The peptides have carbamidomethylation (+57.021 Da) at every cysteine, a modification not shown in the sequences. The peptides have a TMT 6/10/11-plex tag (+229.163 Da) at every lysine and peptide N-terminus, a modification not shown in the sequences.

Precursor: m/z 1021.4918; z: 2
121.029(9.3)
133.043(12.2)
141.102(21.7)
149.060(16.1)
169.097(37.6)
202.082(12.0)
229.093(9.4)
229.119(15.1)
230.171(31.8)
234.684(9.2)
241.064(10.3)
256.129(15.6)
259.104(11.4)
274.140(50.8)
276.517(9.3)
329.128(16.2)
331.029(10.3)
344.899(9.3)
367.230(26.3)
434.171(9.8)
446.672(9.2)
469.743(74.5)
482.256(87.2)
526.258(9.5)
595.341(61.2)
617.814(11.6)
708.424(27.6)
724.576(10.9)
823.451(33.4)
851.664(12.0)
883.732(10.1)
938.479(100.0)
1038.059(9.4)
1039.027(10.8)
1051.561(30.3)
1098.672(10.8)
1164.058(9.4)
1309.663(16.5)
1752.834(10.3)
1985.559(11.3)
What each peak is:
- 274.14: y3
- 434.17: y4
- 367.23: b1
- 482.26: b2
- 595.34: b3
- 708.42: b4
- 823.45: b5
- 938.48: b6
- 1051.56: b7
- 1309.66: b10
- 256.13: y3-18
- 617.81: b9-18(2+)
- 141.10: internal-PA-28
- 169.10: internal-PA
- 202.08: internal-NS
- 229.12: internal-DI
- 259.10: internal-NSG
- 329.13: internal-CPA
- 133.04: immonium C(cam)
- 230.17: intact tag
Assignment: HDIIDDINSGAVECPAS
Chance of being right: 99%
Mods: only the fixed ones
Explained intensity: 70%
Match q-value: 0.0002
Source protein: Large ribosomal subunit protein uL11 (Rpl12, P35979)
Observed mass: 2040.969 Da
Specificity: one end was not made by the enzyme
Residues whose order the peaks leave open: N8-G10, A11-E13, P15-S17

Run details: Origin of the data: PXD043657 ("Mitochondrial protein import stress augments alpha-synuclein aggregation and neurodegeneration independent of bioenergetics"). In terms of species, the sample is from Mus musculus. Peptides were generated by digestion with trypsin. MS used: Orbitrap Fusion Lumos.